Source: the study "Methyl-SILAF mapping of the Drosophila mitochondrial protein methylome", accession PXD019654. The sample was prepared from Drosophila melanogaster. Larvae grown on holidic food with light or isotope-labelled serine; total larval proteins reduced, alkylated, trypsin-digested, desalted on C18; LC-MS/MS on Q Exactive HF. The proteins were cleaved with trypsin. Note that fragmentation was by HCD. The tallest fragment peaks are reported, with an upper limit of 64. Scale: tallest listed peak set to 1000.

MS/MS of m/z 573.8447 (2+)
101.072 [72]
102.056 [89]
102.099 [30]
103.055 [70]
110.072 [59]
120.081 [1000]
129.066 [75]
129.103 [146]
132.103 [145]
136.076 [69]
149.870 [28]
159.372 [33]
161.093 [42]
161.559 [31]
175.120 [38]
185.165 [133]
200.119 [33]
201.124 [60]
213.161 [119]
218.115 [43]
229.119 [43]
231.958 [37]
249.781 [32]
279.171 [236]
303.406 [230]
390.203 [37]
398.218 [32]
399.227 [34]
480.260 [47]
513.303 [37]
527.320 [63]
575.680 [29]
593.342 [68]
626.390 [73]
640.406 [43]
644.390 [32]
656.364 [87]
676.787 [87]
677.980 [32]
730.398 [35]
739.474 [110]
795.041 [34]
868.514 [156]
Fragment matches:
ion	m/z
y1+ +L	132.103
y2+ +F	279.171
b2+ +VL	213.161
b5+ +KGD	513.303
b6+ +I	626.390
b7+ +L	739.474
b8+ +E	868.514
y3-H2O+	390.203
a2+	185.165
internal-DI-CO	201.124
internal-DI	229.119
internal-GDIL	399.227
Imm-E	102.056
Imm-F	120.081
Proposed sequence: VLKGDILEFL (0.99)
PTMs: none
Formula: C55H91N11O15
Calculated mass: 1145.6696 Da
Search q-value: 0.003
Source protein: Dihydrolipoamide acetyltransferase component of pyruvate dehydrogenase complex (Dbct, Q9VXY3)
Residues: 189-198
Species: Drosophila melanogaster
Neutral mass: 1145.675 Da
Peptide ends: one end was not made by the enzyme
Order taken from the database: V1-L2, K3-D5